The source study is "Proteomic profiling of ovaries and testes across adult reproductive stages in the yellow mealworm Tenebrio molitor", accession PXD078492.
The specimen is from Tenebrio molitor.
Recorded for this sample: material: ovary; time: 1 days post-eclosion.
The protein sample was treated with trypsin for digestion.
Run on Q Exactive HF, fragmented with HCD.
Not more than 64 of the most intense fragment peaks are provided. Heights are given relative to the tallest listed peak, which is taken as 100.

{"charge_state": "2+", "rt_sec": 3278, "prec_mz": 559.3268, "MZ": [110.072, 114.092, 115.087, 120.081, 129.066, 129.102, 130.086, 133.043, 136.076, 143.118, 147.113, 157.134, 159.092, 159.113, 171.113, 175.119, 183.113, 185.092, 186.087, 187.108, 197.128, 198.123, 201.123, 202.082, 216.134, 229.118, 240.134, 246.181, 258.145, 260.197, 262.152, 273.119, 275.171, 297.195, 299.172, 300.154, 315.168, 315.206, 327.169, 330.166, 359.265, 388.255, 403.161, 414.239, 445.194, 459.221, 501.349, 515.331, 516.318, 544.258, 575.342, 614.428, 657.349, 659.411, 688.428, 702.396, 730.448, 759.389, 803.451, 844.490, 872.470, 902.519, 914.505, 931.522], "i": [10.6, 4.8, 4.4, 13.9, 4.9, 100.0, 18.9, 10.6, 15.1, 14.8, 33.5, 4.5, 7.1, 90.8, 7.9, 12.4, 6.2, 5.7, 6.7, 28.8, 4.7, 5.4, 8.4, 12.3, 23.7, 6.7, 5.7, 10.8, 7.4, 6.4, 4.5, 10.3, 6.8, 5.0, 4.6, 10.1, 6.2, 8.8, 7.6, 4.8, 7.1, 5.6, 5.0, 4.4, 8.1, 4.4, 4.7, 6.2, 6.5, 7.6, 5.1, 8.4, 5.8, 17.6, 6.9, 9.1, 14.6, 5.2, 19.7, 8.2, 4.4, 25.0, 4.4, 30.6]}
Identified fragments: 147.11 (y1), 246.18 (y2), 359.27 (y3), 575.34 (y5), 688.43 (y6), 803.45 (y7), 902.52 (y8), 216.13 (b2), 315.21 (b3), 759.39 (b7), 872.47 (b8), 129.10 (y1-H2O), 130.09 (y1-NH3), 198.12 (b2-H2O), 297.20 (b3-H2O), 330.17 (internal DIT), 445.19 (internal DITD)
Putative peptide: SKVDITDIVK (confident)
Precursor mass error: +0.0 ppm
Explained intensity: 37%
Organism: Tenebrio molitor
Neutral mass: 1116.639 Da
Residues whose order the peaks leave open: S1-K2, T6-D7